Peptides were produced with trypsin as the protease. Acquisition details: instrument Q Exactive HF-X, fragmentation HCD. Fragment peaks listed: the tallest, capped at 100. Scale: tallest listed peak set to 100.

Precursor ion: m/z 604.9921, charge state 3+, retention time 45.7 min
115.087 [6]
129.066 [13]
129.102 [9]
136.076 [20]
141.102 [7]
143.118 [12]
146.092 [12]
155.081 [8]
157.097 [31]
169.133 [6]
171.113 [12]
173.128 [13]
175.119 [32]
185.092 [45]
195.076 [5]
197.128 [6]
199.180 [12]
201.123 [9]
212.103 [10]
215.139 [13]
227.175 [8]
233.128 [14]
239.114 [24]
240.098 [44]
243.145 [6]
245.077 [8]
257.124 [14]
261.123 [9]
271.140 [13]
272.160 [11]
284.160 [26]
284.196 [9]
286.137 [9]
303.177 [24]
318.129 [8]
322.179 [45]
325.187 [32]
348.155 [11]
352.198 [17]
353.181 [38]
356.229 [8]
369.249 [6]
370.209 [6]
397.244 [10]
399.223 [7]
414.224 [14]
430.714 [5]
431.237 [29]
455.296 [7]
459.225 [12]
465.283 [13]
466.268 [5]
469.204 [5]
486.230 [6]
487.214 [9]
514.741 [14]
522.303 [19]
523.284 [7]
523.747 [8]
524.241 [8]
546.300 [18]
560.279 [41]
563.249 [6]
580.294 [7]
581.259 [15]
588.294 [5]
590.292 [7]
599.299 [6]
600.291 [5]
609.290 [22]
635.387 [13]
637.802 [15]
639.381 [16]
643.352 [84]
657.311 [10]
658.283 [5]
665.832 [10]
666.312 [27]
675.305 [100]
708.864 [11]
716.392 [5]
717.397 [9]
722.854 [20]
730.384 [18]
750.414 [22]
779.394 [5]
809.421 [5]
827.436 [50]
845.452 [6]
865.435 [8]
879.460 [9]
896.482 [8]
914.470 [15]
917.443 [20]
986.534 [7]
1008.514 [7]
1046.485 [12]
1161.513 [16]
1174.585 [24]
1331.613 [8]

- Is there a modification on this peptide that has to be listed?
  Yes, a diglycine remnant of ubiquitin on K5.

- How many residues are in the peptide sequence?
  It contains 16 residues.

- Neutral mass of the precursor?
  From (m/z − 1.00728) × 3 we get 1811.954 Da.

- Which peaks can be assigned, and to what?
  - 643.352: y6
- 827.436: y8
- 322.179: y6 2+
- 185.092: b2
- 175.119: y1
- 157.097: a2
- 284.160: b3
- 1174.585: y11
- 136.076: Imm-Y
- 546.300: y5
- 730.384: y7
- 639.381: b5
- 914.470: y9
- 414.224: y8 2+
- 708.864: y12 2+
- 348.155: int(PYS)
- 397.244: b4
- 986.534: b8
- 590.292: int(K(+114.04)PYS)
- 455.296: int(VLK(+114.04))
- 369.249: a4
- 809.421: y8-H2O

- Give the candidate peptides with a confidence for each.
  - SPVLK(+114.04)PYSPSPGQVSR, 0.99

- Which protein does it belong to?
  Ammonium-dependent carbamoyl phosphate synthetase (A0A0F7SR08), residues 1994 to 2009.

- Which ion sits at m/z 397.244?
  The annotation at m/z 397.244 is b4, which stands for the first 4 residues (SPVL), charge 1+.